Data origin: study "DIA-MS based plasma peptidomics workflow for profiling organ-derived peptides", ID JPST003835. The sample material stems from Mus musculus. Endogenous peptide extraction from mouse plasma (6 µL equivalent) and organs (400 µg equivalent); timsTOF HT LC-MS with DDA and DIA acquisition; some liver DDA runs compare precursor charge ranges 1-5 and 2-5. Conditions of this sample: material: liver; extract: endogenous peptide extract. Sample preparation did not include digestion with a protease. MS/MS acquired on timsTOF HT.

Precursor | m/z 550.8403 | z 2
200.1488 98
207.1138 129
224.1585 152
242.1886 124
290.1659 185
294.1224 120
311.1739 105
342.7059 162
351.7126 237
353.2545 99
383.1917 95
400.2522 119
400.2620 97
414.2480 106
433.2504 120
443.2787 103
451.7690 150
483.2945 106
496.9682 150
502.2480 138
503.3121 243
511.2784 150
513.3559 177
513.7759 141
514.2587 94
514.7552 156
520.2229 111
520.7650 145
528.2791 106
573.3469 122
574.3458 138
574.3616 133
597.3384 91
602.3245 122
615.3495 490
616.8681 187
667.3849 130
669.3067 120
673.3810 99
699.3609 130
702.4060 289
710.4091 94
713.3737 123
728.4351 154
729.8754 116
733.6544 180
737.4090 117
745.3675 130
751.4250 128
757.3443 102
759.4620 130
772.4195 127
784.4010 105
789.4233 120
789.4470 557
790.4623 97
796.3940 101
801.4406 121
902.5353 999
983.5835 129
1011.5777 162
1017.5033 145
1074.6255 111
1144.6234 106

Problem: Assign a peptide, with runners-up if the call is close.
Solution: VVLSQASKLGV
Assignment confidence: almost certain

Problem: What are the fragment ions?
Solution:
| m/z | ion |
|---|---|
| 342.71 | y(7)-H2O 2+ |
| 351.71 | y(7) 2+ |
| 451.77 | y(9) 2+ |
| 483.29 | b(10)-H2O 2+ |
| 503.31 | y(5) |
| 574.36 | y(6) |
| 667.38 | b(7)-H2O |
| 702.41 | y(7) |
| 772.42 | y(8)-NH3 |
| 789.45 | y(8) |
| 902.54 | y(9) |
| 983.58 | b(10) |

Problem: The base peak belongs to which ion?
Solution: The ion observed at m/z 902.5353 is y(9). It represents the last 9 residues (LSQASKLGV), charge 1+.

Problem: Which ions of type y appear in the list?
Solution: y5, y6, y7, y8 and y9.

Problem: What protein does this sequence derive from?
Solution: Protein transport protein Sec31A (Sec31a, Q3UPL0), residues 1220 to 1230.